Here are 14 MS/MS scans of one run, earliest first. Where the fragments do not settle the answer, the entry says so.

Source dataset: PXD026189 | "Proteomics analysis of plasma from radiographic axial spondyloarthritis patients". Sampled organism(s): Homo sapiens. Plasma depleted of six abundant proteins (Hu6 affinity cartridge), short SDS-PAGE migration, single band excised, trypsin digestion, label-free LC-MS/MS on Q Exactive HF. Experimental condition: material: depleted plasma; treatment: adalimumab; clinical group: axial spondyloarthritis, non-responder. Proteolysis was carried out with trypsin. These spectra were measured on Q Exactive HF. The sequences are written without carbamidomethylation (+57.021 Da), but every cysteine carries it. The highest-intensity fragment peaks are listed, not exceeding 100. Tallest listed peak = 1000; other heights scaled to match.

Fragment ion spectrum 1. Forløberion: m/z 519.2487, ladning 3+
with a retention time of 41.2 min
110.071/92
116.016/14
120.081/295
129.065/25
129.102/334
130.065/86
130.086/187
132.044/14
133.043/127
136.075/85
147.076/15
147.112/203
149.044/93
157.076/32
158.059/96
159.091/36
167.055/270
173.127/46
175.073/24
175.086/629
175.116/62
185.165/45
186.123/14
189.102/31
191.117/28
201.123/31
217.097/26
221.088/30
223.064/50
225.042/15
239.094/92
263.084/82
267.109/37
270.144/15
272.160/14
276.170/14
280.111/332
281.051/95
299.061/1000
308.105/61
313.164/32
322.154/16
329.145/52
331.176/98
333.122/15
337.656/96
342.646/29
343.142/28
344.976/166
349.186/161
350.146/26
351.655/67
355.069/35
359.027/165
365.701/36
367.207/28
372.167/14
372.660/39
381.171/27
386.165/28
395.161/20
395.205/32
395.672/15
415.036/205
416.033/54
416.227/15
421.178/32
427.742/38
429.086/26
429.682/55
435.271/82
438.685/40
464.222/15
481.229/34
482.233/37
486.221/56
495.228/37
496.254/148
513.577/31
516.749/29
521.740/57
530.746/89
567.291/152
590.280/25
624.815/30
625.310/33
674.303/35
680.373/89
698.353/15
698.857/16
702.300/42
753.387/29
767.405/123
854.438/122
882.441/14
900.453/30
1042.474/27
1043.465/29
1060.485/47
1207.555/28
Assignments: 147.112 -> y1 | 349.186 -> y2 | 496.254 -> y3 | 567.291 -> y4 | 680.373 -> y5 | 767.405 -> y6 | 854.438 -> y7 | 624.815 -> y10²⁺ | 698.353 -> y11²⁺ | 308.105 -> b2 | 702.300 -> b5 | 351.655 -> b5²⁺ | 438.685 -> b7²⁺ | 495.228 -> b8²⁺ | 1060.485 -> b9 | 530.746 -> b9²⁺ | 1207.555 -> b10 | 129.102 -> y1-H2O | 130.086 -> y1-NH3 | 331.176 -> y2-H2O | 342.646 -> b5-H2O²⁺ | 343.142 -> b5-NH3²⁺ | 386.165 -> b6-H2O²⁺ | 429.682 -> b7-H2O²⁺ | 486.221 -> b8-H2O²⁺ | 1042.474 -> b9-H2O | 1043.465 -> b9-NH3 | 521.740 -> b9-H2O²⁺ | 133.043 -> a1 | 280.111 -> a2 | 674.303 -> a5 | 513.577 -> parent-NH3³⁺ | 272.160 -> int SLA | 395.205 -> int KEH | 482.233 -> int KEHS | 110.071 -> imm H | 120.081 -> imm F | 159.091 -> imm W | 698.857 -> y11²⁺+i
Match: CFKEHSSLAFW[Oxidation]K (prob. 90%)
Molecular formula: C72H102N18O19S | Mass error: -3.0 ppm | Matched intensity: 43%

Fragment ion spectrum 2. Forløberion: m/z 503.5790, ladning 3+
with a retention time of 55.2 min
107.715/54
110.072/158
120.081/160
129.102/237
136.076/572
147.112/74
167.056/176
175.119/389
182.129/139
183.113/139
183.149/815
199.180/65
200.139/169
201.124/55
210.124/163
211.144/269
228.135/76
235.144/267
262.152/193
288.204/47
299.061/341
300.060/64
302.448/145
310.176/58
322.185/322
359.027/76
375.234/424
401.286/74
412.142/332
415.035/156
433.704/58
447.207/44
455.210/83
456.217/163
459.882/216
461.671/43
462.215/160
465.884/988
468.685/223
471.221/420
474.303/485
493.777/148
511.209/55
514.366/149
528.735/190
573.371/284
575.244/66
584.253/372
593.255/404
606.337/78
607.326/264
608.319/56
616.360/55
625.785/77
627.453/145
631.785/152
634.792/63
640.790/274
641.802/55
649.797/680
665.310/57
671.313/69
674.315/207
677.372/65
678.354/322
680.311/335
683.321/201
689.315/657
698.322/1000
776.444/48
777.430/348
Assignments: 175.119 -> y1 | 262.152 -> y2 | 375.234 -> y3 | 474.303 -> y4 | 573.371 -> y5 | 471.221 -> y9²⁺ | 528.735 -> y10²⁺ | 593.255 -> y11²⁺ | 649.797 -> y12²⁺ | 698.322 -> y13²⁺ | 465.884 -> y13³⁺ | 211.144 -> b2 | 433.704 -> y8-H2O²⁺ | 462.215 -> y9-H2O²⁺ | 584.253 -> y11-H2O²⁺ | 640.790 -> y12-H2O²⁺ | 689.315 -> y13-H2O²⁺ | 183.149 -> a2 | 183.113 -> int LS-H2O | 201.124 -> int LS | 455.210 -> int PIED
Match: IPIEDGSGEVVLSR plus a calcium ion in place of two protons (+37.947 Da), site not determined (prob. 90%)

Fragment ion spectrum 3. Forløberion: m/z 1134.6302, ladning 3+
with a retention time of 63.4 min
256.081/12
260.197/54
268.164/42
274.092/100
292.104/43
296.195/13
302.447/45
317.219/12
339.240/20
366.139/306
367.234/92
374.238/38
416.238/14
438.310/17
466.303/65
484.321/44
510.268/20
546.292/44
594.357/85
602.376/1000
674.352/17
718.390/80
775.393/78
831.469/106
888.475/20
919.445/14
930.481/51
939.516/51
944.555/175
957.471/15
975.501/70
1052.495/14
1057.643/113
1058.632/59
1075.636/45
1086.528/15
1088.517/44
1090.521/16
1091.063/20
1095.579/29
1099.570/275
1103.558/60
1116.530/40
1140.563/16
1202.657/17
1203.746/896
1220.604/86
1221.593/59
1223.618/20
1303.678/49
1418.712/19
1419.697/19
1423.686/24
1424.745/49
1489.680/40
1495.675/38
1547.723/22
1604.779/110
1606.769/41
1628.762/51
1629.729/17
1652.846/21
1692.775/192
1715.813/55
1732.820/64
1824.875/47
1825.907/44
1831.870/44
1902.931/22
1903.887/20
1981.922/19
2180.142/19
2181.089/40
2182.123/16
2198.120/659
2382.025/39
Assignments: -
Match: no reliable match

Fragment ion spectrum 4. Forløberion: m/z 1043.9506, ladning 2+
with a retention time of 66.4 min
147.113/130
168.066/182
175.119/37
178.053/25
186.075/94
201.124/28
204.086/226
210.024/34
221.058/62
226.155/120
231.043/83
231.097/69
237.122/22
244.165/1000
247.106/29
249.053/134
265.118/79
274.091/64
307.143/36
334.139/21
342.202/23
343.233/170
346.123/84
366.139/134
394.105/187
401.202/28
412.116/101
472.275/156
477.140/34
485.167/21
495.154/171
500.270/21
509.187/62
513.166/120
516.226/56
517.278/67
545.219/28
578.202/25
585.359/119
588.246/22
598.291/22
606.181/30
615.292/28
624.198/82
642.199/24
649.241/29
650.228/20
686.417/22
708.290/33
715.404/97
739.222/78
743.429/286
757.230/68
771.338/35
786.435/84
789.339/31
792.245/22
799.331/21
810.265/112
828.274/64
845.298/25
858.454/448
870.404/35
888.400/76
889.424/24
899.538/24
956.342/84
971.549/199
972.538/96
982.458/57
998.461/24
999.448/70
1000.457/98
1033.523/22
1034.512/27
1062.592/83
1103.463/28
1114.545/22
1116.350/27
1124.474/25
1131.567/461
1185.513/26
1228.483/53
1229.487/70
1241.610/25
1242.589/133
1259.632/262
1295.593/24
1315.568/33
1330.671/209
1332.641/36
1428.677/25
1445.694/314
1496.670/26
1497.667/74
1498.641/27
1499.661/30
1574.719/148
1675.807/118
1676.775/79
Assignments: -
Match: no confident match

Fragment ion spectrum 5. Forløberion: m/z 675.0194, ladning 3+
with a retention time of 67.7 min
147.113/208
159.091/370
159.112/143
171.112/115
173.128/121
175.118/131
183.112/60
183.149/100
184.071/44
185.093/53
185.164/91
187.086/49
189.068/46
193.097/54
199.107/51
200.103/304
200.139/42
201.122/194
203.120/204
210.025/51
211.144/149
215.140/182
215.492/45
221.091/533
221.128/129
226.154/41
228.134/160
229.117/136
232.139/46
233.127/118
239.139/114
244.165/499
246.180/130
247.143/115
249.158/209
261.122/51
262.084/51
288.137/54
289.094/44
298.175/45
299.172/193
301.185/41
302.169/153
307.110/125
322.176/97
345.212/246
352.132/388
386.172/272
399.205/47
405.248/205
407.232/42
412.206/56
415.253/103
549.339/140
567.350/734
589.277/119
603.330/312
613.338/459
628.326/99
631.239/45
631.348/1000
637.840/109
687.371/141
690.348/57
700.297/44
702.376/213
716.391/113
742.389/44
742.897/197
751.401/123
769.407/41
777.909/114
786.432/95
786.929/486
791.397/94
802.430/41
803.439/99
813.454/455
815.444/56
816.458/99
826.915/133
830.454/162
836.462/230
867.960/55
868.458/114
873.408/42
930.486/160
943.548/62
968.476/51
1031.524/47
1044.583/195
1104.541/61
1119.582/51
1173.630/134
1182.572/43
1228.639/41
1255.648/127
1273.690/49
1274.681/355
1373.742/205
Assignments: 147.113 -> y1 | 244.165 -> y2 | 345.212 -> y3 | 589.277 -> y5 | 702.376 -> y6 | 830.454 -> y7 | 943.548 -> y8 | 1044.583 -> y9 | 1173.630 -> y10 | 1274.681 -> y11 | 637.840 -> y11²⁺ | 1373.742 -> y12 | 687.371 -> y12²⁺ | 751.401 -> y13²⁺ | 786.929 -> y14²⁺ | 836.462 -> y15²⁺ | 930.486 -> y17²⁺ | 221.091 -> b2 | 352.132 -> b3 | 226.154 -> y2-H2O | 742.389 -> y13-H2O²⁺ | 742.897 -> y13-NH3²⁺ | 777.909 -> y14-H2O²⁺ | 193.097 -> a2 | 288.137 -> int GMV | 299.172 -> int VAQ
Match: YGMVAQVTQ[Deamidated]TLKLEDTPK (prob. 99%)
Molecular formula: C89H147N21O30S | Mass error: +1.0 ppm | Matched intensity: 35%

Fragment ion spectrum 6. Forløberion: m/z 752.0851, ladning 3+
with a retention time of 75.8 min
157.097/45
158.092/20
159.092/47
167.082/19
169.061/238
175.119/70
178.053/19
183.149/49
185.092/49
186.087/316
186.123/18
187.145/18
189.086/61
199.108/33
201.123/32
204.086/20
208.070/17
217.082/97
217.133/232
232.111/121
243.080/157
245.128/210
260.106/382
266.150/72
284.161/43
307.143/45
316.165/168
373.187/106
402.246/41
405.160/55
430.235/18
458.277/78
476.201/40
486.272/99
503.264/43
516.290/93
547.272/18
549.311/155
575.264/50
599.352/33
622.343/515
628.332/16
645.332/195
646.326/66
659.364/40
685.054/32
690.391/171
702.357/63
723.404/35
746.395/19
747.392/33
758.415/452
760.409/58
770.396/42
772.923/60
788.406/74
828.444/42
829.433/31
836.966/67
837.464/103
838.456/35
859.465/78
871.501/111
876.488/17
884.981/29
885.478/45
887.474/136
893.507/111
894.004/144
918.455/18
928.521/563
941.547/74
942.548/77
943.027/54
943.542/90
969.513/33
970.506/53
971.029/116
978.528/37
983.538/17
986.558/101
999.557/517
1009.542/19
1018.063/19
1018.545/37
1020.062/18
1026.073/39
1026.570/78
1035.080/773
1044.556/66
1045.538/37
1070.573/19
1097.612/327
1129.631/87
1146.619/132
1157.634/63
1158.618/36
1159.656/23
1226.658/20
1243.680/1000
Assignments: -
Match: unknown

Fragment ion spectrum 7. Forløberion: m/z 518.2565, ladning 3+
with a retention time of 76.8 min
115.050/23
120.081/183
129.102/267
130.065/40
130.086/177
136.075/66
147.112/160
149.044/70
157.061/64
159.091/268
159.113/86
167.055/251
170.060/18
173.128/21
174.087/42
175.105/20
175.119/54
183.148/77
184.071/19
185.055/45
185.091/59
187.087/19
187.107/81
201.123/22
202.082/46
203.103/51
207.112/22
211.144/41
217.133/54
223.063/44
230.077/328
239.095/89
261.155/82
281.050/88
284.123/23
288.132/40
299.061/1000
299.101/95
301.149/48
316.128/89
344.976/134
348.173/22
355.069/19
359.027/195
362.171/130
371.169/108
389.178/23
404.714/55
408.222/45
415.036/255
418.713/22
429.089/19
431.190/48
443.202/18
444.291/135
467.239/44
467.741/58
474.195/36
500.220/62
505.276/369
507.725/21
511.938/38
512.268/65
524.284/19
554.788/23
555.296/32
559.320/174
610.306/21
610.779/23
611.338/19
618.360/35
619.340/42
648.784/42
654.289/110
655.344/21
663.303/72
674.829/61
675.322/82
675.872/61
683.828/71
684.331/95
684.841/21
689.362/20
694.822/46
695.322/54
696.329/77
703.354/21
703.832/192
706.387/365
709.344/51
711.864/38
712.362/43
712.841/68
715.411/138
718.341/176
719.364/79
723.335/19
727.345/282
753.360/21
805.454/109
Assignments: -
Match: no peptide assigned

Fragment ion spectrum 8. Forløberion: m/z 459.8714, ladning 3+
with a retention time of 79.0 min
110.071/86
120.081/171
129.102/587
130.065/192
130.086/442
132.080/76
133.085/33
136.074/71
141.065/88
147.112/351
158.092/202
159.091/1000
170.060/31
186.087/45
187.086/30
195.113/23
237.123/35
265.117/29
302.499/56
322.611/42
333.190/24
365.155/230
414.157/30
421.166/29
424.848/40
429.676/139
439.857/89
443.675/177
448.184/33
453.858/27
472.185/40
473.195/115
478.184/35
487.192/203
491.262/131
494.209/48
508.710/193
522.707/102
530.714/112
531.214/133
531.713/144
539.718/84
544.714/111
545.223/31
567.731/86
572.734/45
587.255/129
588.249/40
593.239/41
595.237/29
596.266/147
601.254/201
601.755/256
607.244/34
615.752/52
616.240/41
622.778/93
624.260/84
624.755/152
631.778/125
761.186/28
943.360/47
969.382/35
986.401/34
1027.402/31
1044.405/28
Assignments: -
Match: unidentified

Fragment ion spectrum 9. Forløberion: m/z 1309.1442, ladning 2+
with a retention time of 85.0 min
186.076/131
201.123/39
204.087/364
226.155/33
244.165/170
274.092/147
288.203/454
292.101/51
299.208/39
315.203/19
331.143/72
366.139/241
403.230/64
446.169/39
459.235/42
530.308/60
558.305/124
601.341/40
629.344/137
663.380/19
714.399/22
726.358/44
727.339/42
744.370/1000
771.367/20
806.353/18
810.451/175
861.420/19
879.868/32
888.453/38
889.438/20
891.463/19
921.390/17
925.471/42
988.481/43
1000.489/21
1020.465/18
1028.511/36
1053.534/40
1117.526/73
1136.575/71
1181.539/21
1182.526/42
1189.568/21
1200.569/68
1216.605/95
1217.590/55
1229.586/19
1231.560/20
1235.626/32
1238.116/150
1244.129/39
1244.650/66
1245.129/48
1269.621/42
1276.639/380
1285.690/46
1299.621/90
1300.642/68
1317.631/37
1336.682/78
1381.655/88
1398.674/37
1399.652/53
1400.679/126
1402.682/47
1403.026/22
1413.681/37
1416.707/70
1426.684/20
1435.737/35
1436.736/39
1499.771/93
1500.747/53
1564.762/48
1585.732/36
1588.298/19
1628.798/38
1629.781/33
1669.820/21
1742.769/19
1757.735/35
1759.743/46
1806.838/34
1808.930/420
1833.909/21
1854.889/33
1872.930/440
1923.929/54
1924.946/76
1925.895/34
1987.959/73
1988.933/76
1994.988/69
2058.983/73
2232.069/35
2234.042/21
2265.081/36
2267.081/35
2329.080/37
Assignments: 288.203 -> y2 | 403.230 -> y3 | 663.380 -> y5 | 810.451 -> y6 | 925.471 -> y7 | 1053.534 -> y8 | 1200.569 -> y9 | 1299.621 -> y10 | 1400.679 -> y11 | 1499.771 -> y12 | 1628.798 -> y13 | 888.453 -> y14²⁺ | 1872.930 -> y15 | 1987.959 -> y16 | 2058.983 -> y17 | 299.208 -> b3 | 459.235 -> b4 | 558.305 -> b5 | 629.344 -> b6 | 744.370 -> b7 | 988.481 -> b9 | 1117.526 -> b10 | 1216.605 -> b11 | 1317.631 -> b12 | 1416.707 -> b13 | 1806.838 -> b16 | 2329.080 -> b20 | 1136.575 -> y9-CH4SO | 1336.682 -> y11-CH4SO | 1808.930 -> y15-CH4SO | 1854.889 -> y15-H2O | 1994.988 -> y17-CH4SO | 726.358 -> b7-H2O | 727.339 -> b7-NH3 | 1300.642 -> b12-NH3 | 2265.081 -> b20-CH4SO | 530.308 -> a5 | 1276.639 -> parent-CH4SO²⁺ | 201.123 -> int VT | 331.143 -> int GIC | 446.169 -> int CVAD
Match: KGICVADPFEVTVM[Oxidation]QDFFIDLR selected as M+1 (prob. 99%)
Molecular formula: C118H182N28O35S2 | Matched intensity: 62%

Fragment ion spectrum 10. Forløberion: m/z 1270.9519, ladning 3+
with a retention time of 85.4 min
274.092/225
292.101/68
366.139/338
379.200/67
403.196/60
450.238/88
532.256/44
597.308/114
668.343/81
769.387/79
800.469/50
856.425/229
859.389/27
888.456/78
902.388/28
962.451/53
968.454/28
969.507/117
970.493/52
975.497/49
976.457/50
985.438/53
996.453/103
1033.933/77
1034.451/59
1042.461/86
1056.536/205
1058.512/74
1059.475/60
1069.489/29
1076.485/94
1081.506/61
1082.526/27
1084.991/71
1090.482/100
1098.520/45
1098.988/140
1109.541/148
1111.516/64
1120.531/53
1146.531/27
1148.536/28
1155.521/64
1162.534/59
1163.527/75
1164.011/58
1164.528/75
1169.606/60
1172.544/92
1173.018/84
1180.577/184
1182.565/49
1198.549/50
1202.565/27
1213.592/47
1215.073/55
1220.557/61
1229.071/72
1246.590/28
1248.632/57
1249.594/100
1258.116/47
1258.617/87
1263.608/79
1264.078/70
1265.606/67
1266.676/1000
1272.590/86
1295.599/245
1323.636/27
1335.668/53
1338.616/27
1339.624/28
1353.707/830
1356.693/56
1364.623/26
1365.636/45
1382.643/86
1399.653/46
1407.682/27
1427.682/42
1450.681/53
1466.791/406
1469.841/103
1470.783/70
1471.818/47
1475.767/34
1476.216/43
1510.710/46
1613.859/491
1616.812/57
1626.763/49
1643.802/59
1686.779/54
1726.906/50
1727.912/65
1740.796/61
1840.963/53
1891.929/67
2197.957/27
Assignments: 379.200 -> y3 | 450.238 -> y4 | 597.308 -> y5 | 668.343 -> y6 | 769.387 -> y7 | 856.425 -> y8 | 969.507 -> y9 | 1056.536 -> y10 | 1169.606 -> y11 | 1266.676 -> y12 | 1353.707 -> y13 | 1466.791 -> y14 | 1613.859 -> y15 | 1840.963 -> y17 | 1258.116 -> y23²⁺ | 1407.682 -> y26²⁺ | 1476.216 -> y27²⁺ | 859.389 -> b7 | 996.453 -> b8 | 1109.541 -> b9 | 1180.577 -> b10 | 1295.599 -> b11 | 1382.643 -> b12 | 1510.710 -> b13 | 1740.796 -> b15 | 985.438 -> b17²⁺ | 1042.461 -> b18²⁺ | 1098.988 -> b19²⁺ | 1172.544 -> b20²⁺ | 1229.071 -> b21²⁺ | 1272.590 -> b22²⁺ | 1249.594 -> y23-NH3²⁺ | 1686.779 -> y30-NH3²⁺ | 403.196 -> b4-H2O | 1364.623 -> b12-H2O | 1365.636 -> b12-NH3 | 1033.933 -> b18-NH3²⁺ | 1090.482 -> b19-NH3²⁺ | 1163.527 -> b20-H2O²⁺ | 1164.011 -> b20-NH3²⁺ | 1220.557 -> b21-NH3²⁺ | 1264.078 -> b22-NH3²⁺ | 1258.617 -> y23²⁺+i
Match: FATTFYQHLADSKN[Deamidated]DNDNIFLSPLSISTAFAMTK selected as M+1 (prob. 90%)
Molecular formula: C172H257N41O55S | Matched intensity: 64%

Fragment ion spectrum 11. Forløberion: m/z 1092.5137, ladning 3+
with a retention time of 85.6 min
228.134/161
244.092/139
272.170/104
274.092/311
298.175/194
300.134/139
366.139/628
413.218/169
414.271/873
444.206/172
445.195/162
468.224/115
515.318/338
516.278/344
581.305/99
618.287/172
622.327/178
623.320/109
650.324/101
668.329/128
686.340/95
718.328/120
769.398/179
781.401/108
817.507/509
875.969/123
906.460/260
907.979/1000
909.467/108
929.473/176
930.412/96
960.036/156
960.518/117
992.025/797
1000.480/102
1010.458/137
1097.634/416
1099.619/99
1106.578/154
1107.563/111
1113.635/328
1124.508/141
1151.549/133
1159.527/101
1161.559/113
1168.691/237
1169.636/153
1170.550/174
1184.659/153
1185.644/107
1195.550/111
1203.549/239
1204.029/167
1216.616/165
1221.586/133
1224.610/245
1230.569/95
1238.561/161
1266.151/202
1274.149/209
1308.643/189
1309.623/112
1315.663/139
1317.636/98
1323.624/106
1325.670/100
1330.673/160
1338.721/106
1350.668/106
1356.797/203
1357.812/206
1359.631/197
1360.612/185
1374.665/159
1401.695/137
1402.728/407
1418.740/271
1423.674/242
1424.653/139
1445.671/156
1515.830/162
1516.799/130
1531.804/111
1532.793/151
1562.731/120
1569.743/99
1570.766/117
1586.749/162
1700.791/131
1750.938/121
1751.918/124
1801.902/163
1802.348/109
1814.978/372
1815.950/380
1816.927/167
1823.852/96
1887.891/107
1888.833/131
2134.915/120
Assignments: 622.327 -> y5 | 769.398 -> y6 | 906.460 -> y7 | 1106.578 -> y9 | 1221.586 -> y10 | 1308.643 -> y11 | 1423.674 -> y12 | 1586.749 -> y13 | 1700.791 -> y14 | 1888.833 -> y16 | 1010.458 -> y17²⁺ | 2134.915 -> y18 | 1124.508 -> y19²⁺ | 1203.549 -> y21²⁺ | 1359.631 -> y25²⁺ | 445.195 -> b4 | 686.340 -> b7 | 668.329 -> b7-H2O | 781.401 -> b8-H2O
Match: LN[Deamidated]TDIAGLASAIDMSTNYN[Deamidated]SDSLHFSNVFR (prob. 60%) or LNTDIAGLASAIDMSTNYN[Deamidated]SDSLHFSNVFR selected as M+1 (prob. 20%)

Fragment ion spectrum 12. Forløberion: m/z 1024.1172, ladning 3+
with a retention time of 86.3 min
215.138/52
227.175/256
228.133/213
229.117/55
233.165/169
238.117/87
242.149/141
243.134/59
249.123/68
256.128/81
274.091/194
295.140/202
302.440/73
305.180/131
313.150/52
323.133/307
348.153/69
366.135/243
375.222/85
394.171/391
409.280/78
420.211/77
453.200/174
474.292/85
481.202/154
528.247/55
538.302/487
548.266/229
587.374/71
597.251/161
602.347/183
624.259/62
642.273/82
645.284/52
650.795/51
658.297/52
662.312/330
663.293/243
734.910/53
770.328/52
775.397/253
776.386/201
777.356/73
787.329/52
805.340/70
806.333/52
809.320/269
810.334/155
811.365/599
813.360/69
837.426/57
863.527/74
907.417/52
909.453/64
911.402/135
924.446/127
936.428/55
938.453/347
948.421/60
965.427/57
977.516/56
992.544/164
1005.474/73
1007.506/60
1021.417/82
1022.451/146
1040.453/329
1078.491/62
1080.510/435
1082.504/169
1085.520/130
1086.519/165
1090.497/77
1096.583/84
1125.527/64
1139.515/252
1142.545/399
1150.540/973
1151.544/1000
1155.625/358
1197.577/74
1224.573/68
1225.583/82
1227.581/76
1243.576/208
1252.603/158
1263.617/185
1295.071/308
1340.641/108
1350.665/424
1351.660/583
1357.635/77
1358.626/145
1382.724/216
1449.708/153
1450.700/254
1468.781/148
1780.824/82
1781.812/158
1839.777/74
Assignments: 305.180 -> y3 | 420.211 -> y4 | 548.266 -> y6 | 662.312 -> y7 | 775.397 -> y8 | 938.453 -> y9 | 1085.520 -> y10 | 1142.545 -> y11 | 1243.576 -> y12 | 1358.626 -> y13 | 1839.777 -> y17 | 642.273 -> b5 | 805.340 -> b6 | 645.284 -> y7-NH3 | 1125.527 -> y11-NH3 | 1225.583 -> y12-H2O | 911.402 -> y17-H2O²⁺ | 348.153 -> b3-H2O | 624.259 -> b5-H2O | 787.329 -> b6-H2O | 1086.519 -> y10+i
Match: YTTFEYPN[Deamidated]TISFSCN[Deamidated]TGFYLNGADSAK (prob. 50%) or YTTFEYPNTISFSCN[Deamidated]TGFYLNGADSAK selected as M+1 (prob. 30%) or YTTFEYPN[Deamidated]TISFSCNTGFYLNGADSAK selected as M+1 (prob. 15%)

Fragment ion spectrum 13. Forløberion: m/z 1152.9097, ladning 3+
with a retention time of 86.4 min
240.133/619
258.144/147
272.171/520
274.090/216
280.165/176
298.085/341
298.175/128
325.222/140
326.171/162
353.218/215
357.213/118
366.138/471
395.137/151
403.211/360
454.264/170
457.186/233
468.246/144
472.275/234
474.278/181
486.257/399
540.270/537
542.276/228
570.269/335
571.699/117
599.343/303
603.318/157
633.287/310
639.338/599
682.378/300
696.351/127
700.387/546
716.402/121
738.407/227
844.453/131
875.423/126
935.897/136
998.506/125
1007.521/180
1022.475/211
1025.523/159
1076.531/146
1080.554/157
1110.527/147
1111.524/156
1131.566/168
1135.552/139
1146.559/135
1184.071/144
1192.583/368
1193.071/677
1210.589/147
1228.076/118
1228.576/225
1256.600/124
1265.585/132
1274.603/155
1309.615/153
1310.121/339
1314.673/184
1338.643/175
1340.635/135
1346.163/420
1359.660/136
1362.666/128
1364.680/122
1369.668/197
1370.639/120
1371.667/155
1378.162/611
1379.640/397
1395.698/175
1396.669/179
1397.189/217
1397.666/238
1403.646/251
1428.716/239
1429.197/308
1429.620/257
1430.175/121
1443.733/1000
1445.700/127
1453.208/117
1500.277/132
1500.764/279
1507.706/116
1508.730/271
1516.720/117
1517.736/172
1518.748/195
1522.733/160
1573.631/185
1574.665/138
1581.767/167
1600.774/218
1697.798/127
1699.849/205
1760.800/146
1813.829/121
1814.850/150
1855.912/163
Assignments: 1025.523 -> y8 | 1699.849 -> y15 | 1855.912 -> y17 | 1443.733 -> y26²⁺ | 1500.277 -> y27²⁺ | 457.186 -> b5 | 570.269 -> b6 | 258.144 -> y2-H2O | 1007.521 -> y8-H2O | 1338.643 -> y11-NH3 | 1581.767 -> b30-H2O²⁺ | 542.276 -> a6 | 1146.559 -> parent-H2O³⁺
Match: GCPAALPLSNLYETLGVVGSTTTQLYTDRTEK selected as M+1 (prob. 30%) or GCPAALPLSN[Deamidated]LYETLGVVGSTTTQLYTDRTEK (prob. 25%)

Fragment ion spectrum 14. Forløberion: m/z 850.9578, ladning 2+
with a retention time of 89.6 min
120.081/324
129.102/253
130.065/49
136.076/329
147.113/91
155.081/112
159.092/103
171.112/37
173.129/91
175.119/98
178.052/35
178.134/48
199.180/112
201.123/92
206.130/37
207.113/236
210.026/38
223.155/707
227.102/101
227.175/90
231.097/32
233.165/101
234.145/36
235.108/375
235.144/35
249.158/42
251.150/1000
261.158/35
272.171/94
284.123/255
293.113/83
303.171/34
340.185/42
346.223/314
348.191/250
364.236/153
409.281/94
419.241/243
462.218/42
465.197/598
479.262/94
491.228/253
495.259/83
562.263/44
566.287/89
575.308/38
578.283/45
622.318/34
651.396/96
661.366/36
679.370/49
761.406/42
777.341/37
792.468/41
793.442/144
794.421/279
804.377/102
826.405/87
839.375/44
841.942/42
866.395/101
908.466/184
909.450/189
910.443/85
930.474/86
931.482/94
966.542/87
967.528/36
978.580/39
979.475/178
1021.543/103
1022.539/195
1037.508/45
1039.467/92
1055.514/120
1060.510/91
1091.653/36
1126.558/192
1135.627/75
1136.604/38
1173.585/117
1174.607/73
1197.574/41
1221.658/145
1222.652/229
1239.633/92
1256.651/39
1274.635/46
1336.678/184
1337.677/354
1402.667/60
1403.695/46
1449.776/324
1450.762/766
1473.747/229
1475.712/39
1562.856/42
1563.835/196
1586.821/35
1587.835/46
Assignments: 175.119 -> y1 | 272.171 -> y2 | 419.241 -> y3 | 794.421 -> y6 | 909.450 -> y7 | 1022.539 -> y8 | 1135.627 -> y9 | 1222.652 -> y10 | 1337.677 -> y11 | 1450.762 -> y12 | 1563.835 -> y13 | 251.150 -> b2 | 364.236 -> b3 | 479.262 -> b4 | 566.287 -> b5 | 679.370 -> b6 | 792.468 -> b7 | 346.223 -> b3-H2O | 661.366 -> b6-H2O | 575.308 -> b10-H2O²⁺ | 223.155 -> a2 | 841.942 -> parent-H2O²⁺ | 173.129 -> int SL-CO | 199.180 -> int LI-CO | 201.123 -> int SL | 227.175 -> int LI | 233.165 -> int FL-CO | 261.158 -> int FL | 120.081 -> imm F
Match: HLIDSLIDFLN[Deamidated]FPR (prob. 85%)
Molecular formula: C80H121N19O22 | Mass error: +4.5 ppm | Matched intensity: 45%